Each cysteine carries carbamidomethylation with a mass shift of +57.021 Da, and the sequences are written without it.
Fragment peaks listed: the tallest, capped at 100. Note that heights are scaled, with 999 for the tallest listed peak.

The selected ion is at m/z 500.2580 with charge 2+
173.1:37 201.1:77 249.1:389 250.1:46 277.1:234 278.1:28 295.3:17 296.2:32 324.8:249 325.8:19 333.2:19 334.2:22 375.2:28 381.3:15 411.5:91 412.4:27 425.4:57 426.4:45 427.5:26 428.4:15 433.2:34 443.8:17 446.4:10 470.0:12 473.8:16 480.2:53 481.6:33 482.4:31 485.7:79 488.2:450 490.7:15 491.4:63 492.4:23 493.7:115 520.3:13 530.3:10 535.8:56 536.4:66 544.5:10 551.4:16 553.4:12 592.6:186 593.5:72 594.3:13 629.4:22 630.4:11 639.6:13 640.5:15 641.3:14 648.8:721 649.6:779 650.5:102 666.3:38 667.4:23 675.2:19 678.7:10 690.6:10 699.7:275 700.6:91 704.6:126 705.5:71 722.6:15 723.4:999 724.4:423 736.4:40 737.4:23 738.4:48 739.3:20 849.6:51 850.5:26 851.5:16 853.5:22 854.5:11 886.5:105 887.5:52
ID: LYGWFWK
Match confidence: 99%
Modified residues: none
Elemental formula: C54H66N10O9
Precursor error: +0.0 ppm
Bond coverage: 5 of 6
From protein: C3H1-type domain-containing protein (CHLRE_01g014050v5, A0A2K3E5M6)
Taxon: Chlamydomonas reinhardtii
Stretches of unproven order: F5-W6
Peak identities: {"480.2": "y(3)", "666.3": "y(4)", "723.4": "y(5)", "886.5": "y(6)", "277.1": "b(2)", "334.2": "b(3)", "853.5": "b(6)", "249.1": "a(2)", "724.4": "y(5) M+1", "854.5": "b(6) M+1", "887.5": "y(6) M+1"}

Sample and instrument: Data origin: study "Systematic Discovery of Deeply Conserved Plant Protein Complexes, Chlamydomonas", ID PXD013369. Sampled organism(s): Chlamydomonas reinhardtii. Recorded for this sample: run type: fraction series; strain: UTEX 2337 (cell wall-less); material: whole cells; extract: nuclear extract (CelLytic PN kit); method: size exclusion fractionation (BioSep-SEC-s4000), Orbitrap Fusion; fraction: 27. Proteins were proteolysed with trypsin. Fragments were measured at unit resolution, so match them within 0.5 m/z.